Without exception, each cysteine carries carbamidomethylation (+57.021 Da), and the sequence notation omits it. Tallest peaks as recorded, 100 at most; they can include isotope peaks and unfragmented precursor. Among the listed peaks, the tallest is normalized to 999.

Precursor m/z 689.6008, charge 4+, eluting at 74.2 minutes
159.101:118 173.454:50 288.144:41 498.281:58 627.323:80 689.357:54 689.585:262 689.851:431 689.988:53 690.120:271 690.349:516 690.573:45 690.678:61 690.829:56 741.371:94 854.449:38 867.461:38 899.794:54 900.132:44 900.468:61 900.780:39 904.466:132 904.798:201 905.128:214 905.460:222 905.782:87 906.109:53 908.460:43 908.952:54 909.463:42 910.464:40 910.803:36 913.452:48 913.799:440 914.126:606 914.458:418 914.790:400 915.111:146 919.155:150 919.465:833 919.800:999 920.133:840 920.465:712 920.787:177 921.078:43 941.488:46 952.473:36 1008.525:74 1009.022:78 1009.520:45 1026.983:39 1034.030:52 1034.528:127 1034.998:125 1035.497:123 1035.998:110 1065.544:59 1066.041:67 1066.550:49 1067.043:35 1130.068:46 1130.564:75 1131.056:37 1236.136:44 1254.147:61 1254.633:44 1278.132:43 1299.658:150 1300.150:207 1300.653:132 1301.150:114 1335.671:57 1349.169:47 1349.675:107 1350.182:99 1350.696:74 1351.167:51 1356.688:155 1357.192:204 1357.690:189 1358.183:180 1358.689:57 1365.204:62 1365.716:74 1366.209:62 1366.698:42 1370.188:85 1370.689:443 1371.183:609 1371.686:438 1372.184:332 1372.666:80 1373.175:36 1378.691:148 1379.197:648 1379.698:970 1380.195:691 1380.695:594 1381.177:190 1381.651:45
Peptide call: AYSIDGPNTSRPQSARPSINEIPER
Conf.: probable
Lower-ranked matches: n/a
PTMs: none
Theoretical neutral mass: 2754.3685 Da
Share of listed intensity explained: 9%
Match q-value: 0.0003
Organism: Mus musculus
Measured neutral mass: 2754.374 Da
Residues whose order the peaks leave open: A1-S10, R11-P17, I22-P23
Peak annotations: 1300.150 = c(24)++ isotope; 1299.658 = c(24)++; 1300.653 = c(24)++ 2nd isotope; 159.101 = z(1); 1301.150 = c(24)++ 3rd isotope; 741.371 = z(6); 627.323 = z(5); 1009.022 = c(19)++ isotope; 1130.564 = c(21)++ isotope; 1008.525 = c(19)++; 1066.041 = c(20)++ isotope; 1065.544 = c(20)++; 498.281 = z(4); 1066.550 = c(20)++ 2nd isotope; 941.488 = z(8); 1130.068 = c(21)++; 1009.520 = c(19)++ 2nd isotope; 288.144 = z(2); 867.461 = z(15)++; 854.449 = z(7); 1131.056 = c(21)++ 2nd isotope; 1067.043 = c(20)++ 3rd isotope

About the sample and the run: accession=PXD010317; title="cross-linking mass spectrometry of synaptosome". The specimen is from Mus musculus. Conditions of this sample: run type: fraction series; strain: C57BL/6; material: cerebellum; extract: synaptosome fraction; treatment: DSSO cross-linking; fraction: SCX fraction 18. Digestion protease: trypsin. Acquisition: ETD on LTQ Orbitrap Elite.